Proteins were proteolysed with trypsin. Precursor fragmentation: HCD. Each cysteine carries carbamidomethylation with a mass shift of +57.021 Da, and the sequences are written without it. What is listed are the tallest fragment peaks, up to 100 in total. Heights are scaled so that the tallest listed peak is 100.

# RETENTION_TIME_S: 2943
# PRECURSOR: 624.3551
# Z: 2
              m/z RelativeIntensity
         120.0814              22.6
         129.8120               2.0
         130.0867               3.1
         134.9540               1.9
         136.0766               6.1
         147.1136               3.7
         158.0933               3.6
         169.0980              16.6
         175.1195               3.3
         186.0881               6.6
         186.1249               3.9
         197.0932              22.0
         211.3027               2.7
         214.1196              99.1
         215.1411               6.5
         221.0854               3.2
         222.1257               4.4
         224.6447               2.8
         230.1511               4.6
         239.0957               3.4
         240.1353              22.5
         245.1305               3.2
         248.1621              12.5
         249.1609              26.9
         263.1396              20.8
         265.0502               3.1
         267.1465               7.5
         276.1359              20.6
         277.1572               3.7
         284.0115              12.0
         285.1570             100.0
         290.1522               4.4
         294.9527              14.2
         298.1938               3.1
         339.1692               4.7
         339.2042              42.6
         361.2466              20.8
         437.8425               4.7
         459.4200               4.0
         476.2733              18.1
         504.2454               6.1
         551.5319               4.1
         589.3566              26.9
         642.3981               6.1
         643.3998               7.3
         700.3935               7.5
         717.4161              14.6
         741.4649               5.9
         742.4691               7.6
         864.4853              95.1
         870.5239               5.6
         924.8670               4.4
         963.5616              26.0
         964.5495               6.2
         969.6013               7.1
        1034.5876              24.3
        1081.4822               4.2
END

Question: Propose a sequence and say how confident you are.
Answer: VNAVFQLDITK
Est. probability: 0.99

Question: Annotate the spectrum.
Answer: 147.1136 -> y1, 248.1621 -> y2, 361.2466 -> y3, 476.2733 -> y4, 589.3566 -> y5, 717.4161 -> y6, 864.4853 -> y7, 963.5616 -> y8, 1034.5876 -> y9, 214.1196 -> b2, 285.1570 -> b3, 130.0867 -> y1-NH3, 230.1511 -> y2-H2O, 700.3935 -> y6-NH3, 197.0932 -> b2-NH3, 267.1465 -> b3-H2O, 186.1249 -> a2, 158.0933 -> internal-NA-CO, 186.0881 -> internal-NA, 215.1411 -> internal-IT, 276.1359 -> internal-FQ, 504.2454 -> internal-FQLD, 120.0814 -> imm(F)

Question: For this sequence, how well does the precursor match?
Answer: The theoretical m/z is 624.3533, which gives an error of +2.8 ppm.